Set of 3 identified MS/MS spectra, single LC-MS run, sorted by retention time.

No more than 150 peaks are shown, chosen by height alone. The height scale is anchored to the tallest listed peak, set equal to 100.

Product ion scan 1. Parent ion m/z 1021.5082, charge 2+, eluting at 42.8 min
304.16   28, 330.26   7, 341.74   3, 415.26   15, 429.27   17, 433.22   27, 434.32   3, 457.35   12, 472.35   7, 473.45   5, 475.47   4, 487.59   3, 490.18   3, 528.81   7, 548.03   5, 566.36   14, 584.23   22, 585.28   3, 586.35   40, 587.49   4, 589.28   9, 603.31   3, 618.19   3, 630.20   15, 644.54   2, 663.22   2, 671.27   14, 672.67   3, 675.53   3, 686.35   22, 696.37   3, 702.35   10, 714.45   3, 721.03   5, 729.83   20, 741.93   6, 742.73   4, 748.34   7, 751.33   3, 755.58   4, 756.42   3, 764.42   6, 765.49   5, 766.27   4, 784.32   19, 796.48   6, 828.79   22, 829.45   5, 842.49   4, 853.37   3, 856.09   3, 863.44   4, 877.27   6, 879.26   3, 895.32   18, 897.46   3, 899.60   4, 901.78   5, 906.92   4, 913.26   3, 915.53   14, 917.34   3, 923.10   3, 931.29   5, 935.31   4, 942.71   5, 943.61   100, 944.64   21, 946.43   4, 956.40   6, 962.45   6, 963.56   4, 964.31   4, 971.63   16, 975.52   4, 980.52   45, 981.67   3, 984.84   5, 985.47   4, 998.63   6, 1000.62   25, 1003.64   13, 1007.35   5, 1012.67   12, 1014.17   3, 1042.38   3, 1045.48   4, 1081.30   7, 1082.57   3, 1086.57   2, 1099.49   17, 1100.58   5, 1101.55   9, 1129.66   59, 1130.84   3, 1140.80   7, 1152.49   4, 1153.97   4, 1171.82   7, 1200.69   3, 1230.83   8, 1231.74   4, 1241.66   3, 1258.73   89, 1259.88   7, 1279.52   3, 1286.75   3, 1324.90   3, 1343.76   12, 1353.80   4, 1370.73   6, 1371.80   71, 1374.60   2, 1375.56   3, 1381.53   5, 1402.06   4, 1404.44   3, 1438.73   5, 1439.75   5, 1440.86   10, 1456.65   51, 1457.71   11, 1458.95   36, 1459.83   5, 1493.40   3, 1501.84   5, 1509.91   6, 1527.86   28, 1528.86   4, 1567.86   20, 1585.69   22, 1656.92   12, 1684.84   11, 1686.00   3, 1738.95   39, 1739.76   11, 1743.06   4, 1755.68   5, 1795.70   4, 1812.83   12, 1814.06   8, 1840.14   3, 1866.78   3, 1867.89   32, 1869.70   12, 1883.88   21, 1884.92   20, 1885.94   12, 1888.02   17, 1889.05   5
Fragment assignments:
* 304.16 = y2
* 433.22 = y3
* 584.23 = y4
* 671.27 = y5
* 784.32 = y6
* 1042.38 = y8
* 1099.49 = y9
* 1456.65 = y10
* 1585.69 = y11
* 1684.84 = y12
* 457.35 = b3
* 586.35 = b4
* 943.61 = b5
* 1000.62 = b6
* 1129.66 = b7
* 1258.73 = b8
* 1371.80 = b9
* 1458.95 = b10
* 1738.95 = b12
* 1867.89 = b13
* 415.26 = y3-H2O
* 895.32 = y7-H2O
* 1438.73 = y10-H2O
* 1439.75 = y10-NH3
* 1241.66 = b8-NH3
* 1353.80 = b9-H2O
* 1440.86 = b10-H2O
* 330.26 = a2
* 429.27 = a3
* 915.53 = a5
* 1343.76 = a9
* 1012.67 = p-H2O^2
* 434.32 = y3 isotope
* 585.28 = y4 isotope
* 587.49 = b4 isotope
* 944.64 = b5 isotope
* 1100.58 = y9 isotope
* 1130.84 = b7 isotope
* 1259.88 = b8 isotope
* 1457.71 = y10 isotope
* 1459.83 = b10 isotope
* 1686.00 = y12 isotope
* 1739.76 = b12 isotope
ID: (+229.16)-GAVEK(+229.16)GEELSC(+47.98)EER (probable, 90%)
Calculated monoisotopic mass: 2041.0039 Da | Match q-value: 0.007 | Species: Homo sapiens

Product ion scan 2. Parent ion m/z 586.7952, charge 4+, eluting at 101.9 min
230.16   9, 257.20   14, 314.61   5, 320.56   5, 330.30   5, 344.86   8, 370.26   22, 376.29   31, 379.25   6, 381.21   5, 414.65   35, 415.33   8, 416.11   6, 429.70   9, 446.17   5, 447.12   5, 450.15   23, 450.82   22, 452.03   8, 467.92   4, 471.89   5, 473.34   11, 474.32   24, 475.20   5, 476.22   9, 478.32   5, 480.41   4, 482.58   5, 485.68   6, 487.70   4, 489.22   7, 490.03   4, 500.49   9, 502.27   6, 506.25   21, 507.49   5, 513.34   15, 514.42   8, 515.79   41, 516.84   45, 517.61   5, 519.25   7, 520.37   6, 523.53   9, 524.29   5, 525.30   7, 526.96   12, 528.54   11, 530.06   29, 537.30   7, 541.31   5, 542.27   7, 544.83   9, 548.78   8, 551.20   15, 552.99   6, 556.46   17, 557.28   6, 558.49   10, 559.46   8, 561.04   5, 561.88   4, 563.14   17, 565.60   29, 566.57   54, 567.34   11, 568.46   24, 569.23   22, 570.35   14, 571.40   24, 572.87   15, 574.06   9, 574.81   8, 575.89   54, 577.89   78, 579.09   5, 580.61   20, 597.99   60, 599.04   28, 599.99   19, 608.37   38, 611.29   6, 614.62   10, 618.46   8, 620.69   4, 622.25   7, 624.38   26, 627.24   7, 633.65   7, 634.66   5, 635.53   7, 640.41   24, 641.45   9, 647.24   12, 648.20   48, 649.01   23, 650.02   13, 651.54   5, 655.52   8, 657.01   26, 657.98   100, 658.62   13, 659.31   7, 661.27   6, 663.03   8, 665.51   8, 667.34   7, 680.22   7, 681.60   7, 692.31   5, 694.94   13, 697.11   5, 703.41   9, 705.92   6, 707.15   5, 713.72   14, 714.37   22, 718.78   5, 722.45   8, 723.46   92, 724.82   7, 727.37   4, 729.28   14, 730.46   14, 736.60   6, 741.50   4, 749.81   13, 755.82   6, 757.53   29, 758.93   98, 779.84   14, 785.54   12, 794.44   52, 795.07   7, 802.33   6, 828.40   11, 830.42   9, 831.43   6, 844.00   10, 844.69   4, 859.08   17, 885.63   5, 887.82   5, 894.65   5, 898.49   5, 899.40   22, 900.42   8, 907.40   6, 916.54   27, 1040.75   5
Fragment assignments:
* 376.29 = y1
* 513.34 = y2
* 526.96 = y7^2
* 608.37 = y8^2
* 657.98 = y9^2
* 723.46 = y10^2
* 758.93 = y11^2
* 794.44 = y12^2
* 844.00 = y13^2
* 474.32 = b2
* 571.40 = b3
* 757.53 = b5
* 828.40 = b6
* 515.79 = b8^2
* 565.60 = b9^2
* 916.54 = b15^2
* 640.41 = b4-H2O
* 475.20 = b2 isotope
* 641.45 = b4-H2O isotope
ID: (+229.16)-DEPSVAAMVYPFTGDHK(+229.16), carrying a sodium ion in place of a proton (+21.982 Da) at an undetermined site (probable, 90%)
Species: Homo sapiens

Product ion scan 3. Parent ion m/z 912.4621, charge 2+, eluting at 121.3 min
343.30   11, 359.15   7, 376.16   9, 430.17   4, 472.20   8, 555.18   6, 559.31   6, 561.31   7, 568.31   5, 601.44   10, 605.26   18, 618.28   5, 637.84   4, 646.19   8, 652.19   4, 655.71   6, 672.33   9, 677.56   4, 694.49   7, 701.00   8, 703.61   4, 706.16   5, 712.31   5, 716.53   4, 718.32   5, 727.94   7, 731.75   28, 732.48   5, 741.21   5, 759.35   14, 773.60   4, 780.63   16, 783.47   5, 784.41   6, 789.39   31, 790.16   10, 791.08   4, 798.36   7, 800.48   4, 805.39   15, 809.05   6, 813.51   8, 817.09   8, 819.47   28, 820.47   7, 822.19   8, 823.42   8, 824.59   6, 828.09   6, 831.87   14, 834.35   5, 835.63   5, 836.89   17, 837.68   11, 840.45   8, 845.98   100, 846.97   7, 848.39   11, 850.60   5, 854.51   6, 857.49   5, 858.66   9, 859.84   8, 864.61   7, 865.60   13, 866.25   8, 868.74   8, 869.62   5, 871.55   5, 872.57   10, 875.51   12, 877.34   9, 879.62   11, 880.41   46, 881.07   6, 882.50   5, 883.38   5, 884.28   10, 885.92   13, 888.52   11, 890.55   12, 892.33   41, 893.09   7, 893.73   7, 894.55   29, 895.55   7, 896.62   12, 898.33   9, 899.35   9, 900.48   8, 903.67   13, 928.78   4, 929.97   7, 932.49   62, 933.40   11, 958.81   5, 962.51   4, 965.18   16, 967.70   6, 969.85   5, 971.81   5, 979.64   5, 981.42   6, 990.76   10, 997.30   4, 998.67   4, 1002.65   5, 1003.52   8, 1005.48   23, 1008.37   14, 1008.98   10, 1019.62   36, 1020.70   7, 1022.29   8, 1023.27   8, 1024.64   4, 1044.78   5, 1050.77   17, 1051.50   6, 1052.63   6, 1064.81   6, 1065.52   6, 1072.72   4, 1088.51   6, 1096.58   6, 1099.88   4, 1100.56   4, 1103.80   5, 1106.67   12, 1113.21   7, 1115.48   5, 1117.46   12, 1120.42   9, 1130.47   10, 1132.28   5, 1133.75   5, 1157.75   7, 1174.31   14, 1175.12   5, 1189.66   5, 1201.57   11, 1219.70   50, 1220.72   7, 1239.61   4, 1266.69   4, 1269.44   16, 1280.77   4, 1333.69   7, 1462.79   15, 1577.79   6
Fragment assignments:
* 605.26 = y5
* 718.32 = y6
* 805.39 = y7
* 892.33 = y8
* 1005.48 = y9
* 1266.69 = y11
* 343.30 = b1
* 672.33 = b4
* 819.47 = b5
* 932.49 = b6
* 1019.62 = b7
* 1106.67 = b8
* 1219.70 = b9
* 1333.69 = b10
* 1462.79 = b11
* 1577.79 = b12
* 1002.65 = b7-NH3
* 1088.51 = b8-H2O
* 903.67 = p-H2O^2
* 820.47 = b5 isotope
* 933.40 = b6 isotope
* 1020.70 = b7 isotope
* 1220.72 = b9 isotope
ID: (+229.16)-ISQNFLSSINEDID (confident, 99%)
Calculated monoisotopic mass: 1822.9152 Da | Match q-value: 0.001 | Species: Homo sapiens | Termini: one end was not made by the enzyme

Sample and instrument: The biological material was derived from Homo sapiens. Experimental condition: fraction: 5. The proteins had been digested by trypsin. Note that the data were acquired on Orbitrap Fusion Lumos with CID fragmentation. Fragment m/z values are accurate only to about 0.5.